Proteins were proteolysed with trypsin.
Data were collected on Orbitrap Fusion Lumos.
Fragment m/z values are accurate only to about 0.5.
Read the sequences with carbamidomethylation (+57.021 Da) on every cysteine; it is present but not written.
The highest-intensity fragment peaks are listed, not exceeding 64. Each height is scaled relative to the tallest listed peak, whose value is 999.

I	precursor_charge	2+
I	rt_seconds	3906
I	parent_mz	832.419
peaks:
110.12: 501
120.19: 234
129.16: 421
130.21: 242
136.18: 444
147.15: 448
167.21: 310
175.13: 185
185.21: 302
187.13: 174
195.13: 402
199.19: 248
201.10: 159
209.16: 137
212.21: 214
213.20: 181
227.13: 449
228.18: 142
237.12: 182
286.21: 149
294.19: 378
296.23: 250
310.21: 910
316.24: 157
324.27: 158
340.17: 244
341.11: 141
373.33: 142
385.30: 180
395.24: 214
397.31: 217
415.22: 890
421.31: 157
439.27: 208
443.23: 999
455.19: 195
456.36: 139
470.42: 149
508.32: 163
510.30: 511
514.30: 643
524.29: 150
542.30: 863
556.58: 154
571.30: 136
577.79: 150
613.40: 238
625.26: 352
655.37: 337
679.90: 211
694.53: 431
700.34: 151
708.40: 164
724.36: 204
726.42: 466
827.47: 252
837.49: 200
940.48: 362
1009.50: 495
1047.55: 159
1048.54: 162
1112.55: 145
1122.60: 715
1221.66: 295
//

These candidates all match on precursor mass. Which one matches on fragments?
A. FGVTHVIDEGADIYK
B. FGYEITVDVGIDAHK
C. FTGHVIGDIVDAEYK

C.

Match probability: 99%
Fragment annotation: imm. H = 110.12 | y1-H2O = 129.16 | imm. Y = 136.18 | y1 = 147.15 | y2 = 310.21 | a4 = 415.22 | y3-H2O = 421.31 | y3 = 439.27 | b4 = 443.23 | y4 = 510.30 | a5 = 514.30 | b5-H2O = 524.29 | b5 = 542.30 | b11++ = 577.79 | b12++ = 613.40 | y5 = 625.26 | b6 = 655.37 | y12++ = 679.90 | y13++ = 708.40 | y6 = 724.36 | b8 = 827.47 | y7 = 837.49 | b9 = 940.48 | y9 = 1009.50 | y10 = 1122.60 | y11 = 1221.66